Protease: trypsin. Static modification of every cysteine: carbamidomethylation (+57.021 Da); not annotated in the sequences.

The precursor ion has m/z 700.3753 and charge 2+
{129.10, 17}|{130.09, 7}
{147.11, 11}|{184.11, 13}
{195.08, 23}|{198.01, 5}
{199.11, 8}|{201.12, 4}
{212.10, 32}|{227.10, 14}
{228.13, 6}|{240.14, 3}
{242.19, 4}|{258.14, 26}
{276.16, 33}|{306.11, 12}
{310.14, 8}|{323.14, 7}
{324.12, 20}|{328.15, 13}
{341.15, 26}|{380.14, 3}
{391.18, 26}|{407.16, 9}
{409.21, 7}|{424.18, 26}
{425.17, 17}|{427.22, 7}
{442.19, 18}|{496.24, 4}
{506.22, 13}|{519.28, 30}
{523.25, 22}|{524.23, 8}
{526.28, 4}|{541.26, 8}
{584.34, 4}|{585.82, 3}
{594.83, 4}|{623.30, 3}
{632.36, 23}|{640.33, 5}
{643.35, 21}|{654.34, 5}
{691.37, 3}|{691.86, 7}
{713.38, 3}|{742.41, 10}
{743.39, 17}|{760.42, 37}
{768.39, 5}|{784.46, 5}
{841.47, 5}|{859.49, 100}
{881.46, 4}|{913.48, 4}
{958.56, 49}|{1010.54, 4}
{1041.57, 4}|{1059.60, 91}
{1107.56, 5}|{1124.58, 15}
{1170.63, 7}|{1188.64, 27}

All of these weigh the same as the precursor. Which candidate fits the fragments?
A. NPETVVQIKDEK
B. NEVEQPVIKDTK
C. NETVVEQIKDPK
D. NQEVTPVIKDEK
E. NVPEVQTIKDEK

Option A.

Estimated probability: 0.99
Peak assignments: 129.10 is y1-H2O, 130.09 is y1-NH3, 147.11 is y1, 184.11 is a2, 195.08 is b2-NH3, 199.11 is internal PE-CO, 201.12 is internal TV, 212.10 is b2, 227.10 is internal PE, 228.13 is internal VQ, 242.19 is internal IK, 258.14 is y2-H2O, 276.16 is y2, 310.14 is internal PET-H2O, 323.14 is b3-H2O, 324.12 is b3-NH3, 328.15 is internal PET, 341.15 is b3, 391.18 is y3, 424.18 is b4-H2O, 425.17 is b4-NH3, 427.22 is internal PETV, 442.19 is b4, 519.28 is y4, 523.25 is b5-H2O, 524.23 is b5-NH3, 526.28 is internal PETVV, 541.26 is b5, 585.82 is y10-H2O++, 594.83 is y10++, 623.30 is b6-NH3, 632.36 is y5, 640.33 is b6, 643.35 is y11++, 654.34 is internal PETVVQ, 691.37 is p-H2O++, 691.86 is p-NH3++, 742.41 is y6-H2O, 743.39 is y6-NH3, 760.42 is y6, 768.39 is b7, 841.47 is y7-H2O, 859.49 is y7, 881.46 is b8, 958.56 is y8, 1059.60 is y9, 1107.56 is b10-NH3, 1124.58 is b10, 1170.63 is y10-H2O, 1188.64 is y10